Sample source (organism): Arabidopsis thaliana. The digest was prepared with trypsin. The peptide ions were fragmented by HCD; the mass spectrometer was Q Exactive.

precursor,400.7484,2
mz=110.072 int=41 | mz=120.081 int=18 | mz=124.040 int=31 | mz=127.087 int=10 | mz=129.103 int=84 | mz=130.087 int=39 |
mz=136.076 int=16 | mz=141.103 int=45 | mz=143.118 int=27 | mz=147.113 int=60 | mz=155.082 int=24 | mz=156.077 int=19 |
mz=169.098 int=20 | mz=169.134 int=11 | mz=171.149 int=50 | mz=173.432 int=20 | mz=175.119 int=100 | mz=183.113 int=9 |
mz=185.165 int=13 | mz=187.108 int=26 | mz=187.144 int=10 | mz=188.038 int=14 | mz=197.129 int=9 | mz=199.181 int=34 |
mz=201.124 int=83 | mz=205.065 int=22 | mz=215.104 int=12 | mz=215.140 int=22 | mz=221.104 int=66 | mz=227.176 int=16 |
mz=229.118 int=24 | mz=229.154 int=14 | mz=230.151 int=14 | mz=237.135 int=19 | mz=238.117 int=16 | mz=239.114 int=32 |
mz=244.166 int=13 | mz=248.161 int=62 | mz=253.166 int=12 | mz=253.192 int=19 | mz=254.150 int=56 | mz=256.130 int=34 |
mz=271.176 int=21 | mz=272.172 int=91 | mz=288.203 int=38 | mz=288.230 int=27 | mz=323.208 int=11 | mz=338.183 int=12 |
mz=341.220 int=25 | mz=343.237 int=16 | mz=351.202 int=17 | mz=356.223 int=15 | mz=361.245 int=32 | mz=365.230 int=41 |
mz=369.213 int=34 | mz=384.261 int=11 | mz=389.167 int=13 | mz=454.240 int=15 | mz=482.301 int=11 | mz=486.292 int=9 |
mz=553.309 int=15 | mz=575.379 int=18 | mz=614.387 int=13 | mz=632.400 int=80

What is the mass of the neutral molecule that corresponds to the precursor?
Neutral mass: 799.482 Da; formula: (m/z − 1.00728) × 2.

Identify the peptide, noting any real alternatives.
  APGTIITK (prob. 0.99)

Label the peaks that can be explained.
[(129.103, "y1-H2O"), (130.087, "y1-NH3"), (141.103, "a2"), (147.113, "y1"), (169.098, "b2"), (229.154, "y4-NH3 2+"), (230.151, "y2-H2O"), (238.117, "internal PGT-H2O"), (248.161, "y2"), (256.130, "internal PGT"), (343.237, "y3-H2O"), (356.223, "y7-H2O 2+"), (361.245, "y3"), (365.230, "y7 2+"), (369.213, "internal PGTI"), (482.301, "internal PGTII"), (575.379, "y5"), (614.387, "y6-H2O"), (632.400, "y6")]